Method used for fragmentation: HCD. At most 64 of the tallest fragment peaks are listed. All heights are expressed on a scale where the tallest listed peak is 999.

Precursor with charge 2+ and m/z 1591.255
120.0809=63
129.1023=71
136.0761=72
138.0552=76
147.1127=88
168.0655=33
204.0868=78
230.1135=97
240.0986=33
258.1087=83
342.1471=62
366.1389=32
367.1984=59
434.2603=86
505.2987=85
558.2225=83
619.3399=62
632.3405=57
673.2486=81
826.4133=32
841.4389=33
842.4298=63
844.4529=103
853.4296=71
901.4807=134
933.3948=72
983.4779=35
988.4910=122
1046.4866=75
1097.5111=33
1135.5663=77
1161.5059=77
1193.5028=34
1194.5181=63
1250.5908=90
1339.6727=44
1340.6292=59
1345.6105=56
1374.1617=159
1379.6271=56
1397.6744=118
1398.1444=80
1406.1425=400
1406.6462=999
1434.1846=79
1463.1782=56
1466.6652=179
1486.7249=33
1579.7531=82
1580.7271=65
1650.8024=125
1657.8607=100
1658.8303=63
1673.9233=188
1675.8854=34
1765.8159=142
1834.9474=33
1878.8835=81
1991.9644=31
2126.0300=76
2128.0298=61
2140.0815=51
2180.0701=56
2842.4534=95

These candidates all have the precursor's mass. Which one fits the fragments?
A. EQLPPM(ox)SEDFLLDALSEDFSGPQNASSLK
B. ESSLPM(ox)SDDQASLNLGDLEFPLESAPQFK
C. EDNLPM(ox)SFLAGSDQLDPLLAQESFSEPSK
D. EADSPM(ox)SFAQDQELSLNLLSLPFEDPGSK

A. Tally of matched b and y ions: 18 for A, 1 for B, 1 for C and 1 for D.

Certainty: 0.99
Marked peaks:
120.0809,imm(F)
129.1023,y1-H2O
147.1127,y1
230.1135,a2
240.0986,b2-H2O
258.1087,b2
342.1471,internal-PPM(ox)
434.2603,y4
505.2987,y5
558.2225,internal-PPM(ox)SE
619.3399,y6
673.2486,internal-PPM(ox)SED
844.4529,y8
901.4807,y9
988.4910,y10
1135.5663,y11
1250.5908,y12
1379.6271,y13
1406.1425,y26++
1406.6462,y26++ 13C
1466.6652,y14
1579.7531,y15
1650.8024,y16
1765.8159,y17
1878.8835,y18
1991.9644,y19